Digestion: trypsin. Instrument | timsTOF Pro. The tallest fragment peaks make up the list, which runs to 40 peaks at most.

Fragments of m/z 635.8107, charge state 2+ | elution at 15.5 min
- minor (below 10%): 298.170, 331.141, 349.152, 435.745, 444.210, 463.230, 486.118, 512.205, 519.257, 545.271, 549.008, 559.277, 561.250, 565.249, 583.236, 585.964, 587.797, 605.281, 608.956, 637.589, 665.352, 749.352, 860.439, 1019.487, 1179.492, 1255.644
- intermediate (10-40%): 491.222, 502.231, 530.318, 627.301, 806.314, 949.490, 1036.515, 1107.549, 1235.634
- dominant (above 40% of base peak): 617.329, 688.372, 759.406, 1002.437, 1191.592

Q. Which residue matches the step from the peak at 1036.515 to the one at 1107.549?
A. The observed gap, 71.034, agrees with the residue mass of alanine (A), 71.037.

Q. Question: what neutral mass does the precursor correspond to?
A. 1269.607 Da, where the mass equals 2 times (m/z − 1.00728).

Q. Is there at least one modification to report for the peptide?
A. Yes, namely oxidation to kynurenine on W4.

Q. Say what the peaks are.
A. 617.329 (y5), 688.372 (y6 +A), 759.406 (y7 +A), 949.490 (y8 +W[+3.9949]), 1036.515 (y9 +S), 1107.549 (y10 +A), 512.205 (b4), 1019.487 (y9-NH3), 545.271 (y10-H2O(2+)), 627.301 (parent-NH3(2+)), 331.141 (ASW[+3.9949]-H2O internal), 349.152 (ASW[+3.9949] internal)

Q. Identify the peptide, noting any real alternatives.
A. YASW[+3.9949]AASQINR (0.90)

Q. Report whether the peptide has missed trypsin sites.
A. It has none.

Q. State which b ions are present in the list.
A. b4.